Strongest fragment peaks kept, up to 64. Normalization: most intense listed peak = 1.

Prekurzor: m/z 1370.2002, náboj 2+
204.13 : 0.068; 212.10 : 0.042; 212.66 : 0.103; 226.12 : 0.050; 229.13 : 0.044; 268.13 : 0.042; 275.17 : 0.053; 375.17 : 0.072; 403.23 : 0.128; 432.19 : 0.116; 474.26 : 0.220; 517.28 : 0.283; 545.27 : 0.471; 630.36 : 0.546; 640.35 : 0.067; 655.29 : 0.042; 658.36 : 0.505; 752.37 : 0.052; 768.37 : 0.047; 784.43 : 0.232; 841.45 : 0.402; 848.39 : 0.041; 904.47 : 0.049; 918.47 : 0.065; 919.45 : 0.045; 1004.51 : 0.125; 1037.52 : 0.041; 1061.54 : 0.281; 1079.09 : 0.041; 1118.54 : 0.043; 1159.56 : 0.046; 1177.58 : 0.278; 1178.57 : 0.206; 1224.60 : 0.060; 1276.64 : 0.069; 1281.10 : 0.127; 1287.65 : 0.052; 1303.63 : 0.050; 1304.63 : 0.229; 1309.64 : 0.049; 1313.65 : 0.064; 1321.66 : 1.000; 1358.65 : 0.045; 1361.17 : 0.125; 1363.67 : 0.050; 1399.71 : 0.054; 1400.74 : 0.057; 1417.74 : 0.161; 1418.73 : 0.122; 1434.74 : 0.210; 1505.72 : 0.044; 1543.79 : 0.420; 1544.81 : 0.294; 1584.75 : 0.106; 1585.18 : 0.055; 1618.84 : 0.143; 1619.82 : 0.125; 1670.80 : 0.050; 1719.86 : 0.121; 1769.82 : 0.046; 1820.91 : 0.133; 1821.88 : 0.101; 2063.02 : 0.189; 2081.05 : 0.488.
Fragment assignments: y2 204.13, PGG internal 212.10, y3 275.17, PGGY internal 375.17, y5 403.23, PGGYG internal 432.19, y6 474.26, a6 517.28, b6 545.27, y8 630.36, b7-H2O 640.35, b7 658.36, y10 784.43, y11 841.45, b9 918.47, y12 1004.51, y13 1061.54, b12 1177.58, y14 1224.60, y15-NH3 1304.63, y15 1321.66, y16 1434.74
Match: LPGGYGLPYTTGKLPYGYGPGGVAGAAGK, probable, 90%
PTMs: none
Precursor error: -7.6 ppm
Matched intensity: 56%
Backbone bonds with an ion: 16 of 28
Protein: Elastin (ELN, P15502)
Protein positions: 213-241
Taxon: Homo sapiens
Observed mass: 2738.386 Da

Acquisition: Organism of origin: Homo sapiens. Sample details: material: lung tissue; clinical group: adjacent non-malignant lung tissue; method: nanoLC-MS/MS, Q Exactive Plus, data-dependent, label-free. Digested with trypsin. The experiment used HCD for fragmentation.